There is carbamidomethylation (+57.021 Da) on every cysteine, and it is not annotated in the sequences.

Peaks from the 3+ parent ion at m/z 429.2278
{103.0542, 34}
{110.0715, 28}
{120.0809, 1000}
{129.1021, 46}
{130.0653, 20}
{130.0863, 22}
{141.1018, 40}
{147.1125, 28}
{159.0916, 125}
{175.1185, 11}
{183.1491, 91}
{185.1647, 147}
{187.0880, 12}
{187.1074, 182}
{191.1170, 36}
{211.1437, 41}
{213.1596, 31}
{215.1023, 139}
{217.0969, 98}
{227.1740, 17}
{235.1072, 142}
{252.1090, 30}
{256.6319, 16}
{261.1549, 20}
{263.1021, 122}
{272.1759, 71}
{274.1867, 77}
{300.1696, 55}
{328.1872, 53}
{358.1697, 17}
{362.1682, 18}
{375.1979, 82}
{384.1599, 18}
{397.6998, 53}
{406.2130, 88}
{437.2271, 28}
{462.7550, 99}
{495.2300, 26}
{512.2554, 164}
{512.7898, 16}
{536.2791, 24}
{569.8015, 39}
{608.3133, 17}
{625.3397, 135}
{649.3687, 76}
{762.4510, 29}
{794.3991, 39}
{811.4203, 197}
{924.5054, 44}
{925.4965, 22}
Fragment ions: imm H = 110.0715, imm F = 120.0809, y(1)-H2O = 129.1021, y(1)-NH3 = 130.0863, y(1) = 147.1125, imm W = 159.0916, int VI-CO = 185.1647, int DV-CO = 187.1074, int VI = 213.1596, int DV = 215.1023, a(2) = 235.1072, int HN = 252.1090, y(4)²⁺ = 256.6319, y(2) = 261.1549, b(2) = 263.1021, int IW-CO = 272.1759, int IW = 300.1696, int DVI = 328.1872, y(3)-NH3 = 358.1697, b(3) = 362.1682, y(3) = 375.1979, y(6)-NH3²⁺ = 397.6998, y(6)²⁺ = 406.2130, int WLH = 437.2271, y(7)²⁺ = 462.7550, y(4)-NH3 = 495.2300, y(4) = 512.2554, y(9)²⁺ = 569.8015, y(5)-NH3 = 608.3133, y(5) = 625.3397, y(6)-NH3 = 794.3991, y(6) = 811.4203, y(7) = 924.5054
Leading candidate: FDVIWLHNNK (99%)
Modifications: none
Chemical formula: C61H88N16O15
Precursor mass error: +0.1 ppm
Matched intensity: 83%
Bond coverage: 9 of 9

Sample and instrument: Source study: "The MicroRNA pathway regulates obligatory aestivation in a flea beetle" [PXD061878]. The sample is from Psylliodes chrysocephalus. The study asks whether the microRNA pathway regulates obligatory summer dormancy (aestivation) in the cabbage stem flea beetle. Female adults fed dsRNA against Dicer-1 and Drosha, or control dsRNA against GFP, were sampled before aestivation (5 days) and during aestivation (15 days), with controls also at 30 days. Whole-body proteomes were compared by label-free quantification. Recorded for this sample: material: whole body, adult females (pool of 4). Proteins were digested with trypsin. Spectra were acquired by HCD fragmentation; the instrument was Q Exactive.